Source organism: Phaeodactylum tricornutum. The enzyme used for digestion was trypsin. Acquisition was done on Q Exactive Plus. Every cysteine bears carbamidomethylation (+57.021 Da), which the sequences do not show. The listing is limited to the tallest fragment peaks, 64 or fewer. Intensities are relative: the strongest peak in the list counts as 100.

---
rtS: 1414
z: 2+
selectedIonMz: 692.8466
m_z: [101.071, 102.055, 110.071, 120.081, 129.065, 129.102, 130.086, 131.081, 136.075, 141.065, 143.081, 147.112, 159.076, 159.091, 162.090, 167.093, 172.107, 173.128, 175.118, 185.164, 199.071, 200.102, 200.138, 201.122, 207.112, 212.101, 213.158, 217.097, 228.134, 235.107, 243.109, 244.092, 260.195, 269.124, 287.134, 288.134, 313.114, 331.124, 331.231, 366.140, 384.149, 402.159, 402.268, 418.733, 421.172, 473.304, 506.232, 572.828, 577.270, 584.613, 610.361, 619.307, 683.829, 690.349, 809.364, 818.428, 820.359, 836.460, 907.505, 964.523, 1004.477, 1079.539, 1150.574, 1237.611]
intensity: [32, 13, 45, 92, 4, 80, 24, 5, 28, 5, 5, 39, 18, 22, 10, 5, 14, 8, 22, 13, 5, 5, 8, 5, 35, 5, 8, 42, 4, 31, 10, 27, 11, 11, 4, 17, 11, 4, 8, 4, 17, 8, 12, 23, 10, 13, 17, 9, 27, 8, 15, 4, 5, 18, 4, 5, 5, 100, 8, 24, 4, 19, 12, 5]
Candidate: FSADGAPEHAAALK, secure, 99%
Share of listed intensity explained: 75%; Backbone bonds with an ion: 12 of 13; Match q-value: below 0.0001; Measured neutral mass: 1383.679 Da; Order taken from the database: P7-E8
Fragment assignments: {"836.46": "y8", "120.08": "Imm-F", "129.10": "y1-H2O", "110.07": "Imm-H", "217.10": "b2-H2O", "147.11": "y1", "207.11": "a2", "101.07": "GA-CO internal", "235.11": "b2", "244.09": "ADG internal", "577.27": "PEHAAA internal", "130.09": "y1-NH3", "964.52": "y10", "418.73": "y8²⁺", "1079.54": "y11", "159.08": "SA internal", "288.13": "b3-H2O", "506.23": "PEHAA internal", "610.36": "y6", "473.30": "y5", "102.06": "Imm-E", "402.27": "y4", "1150.57": "y12", "260.20": "y2", "421.17": "b4", "331.23": "y3", "907.51": "y9", "143.08": "AA internal", "131.08": "SA-CO internal", "141.07": "SA-H2O internal", "683.83": "prec-H2O²⁺", "1237.61": "y13", "331.12": "SADG internal", "619.31": "y13²⁺", "129.07": "GA internal"}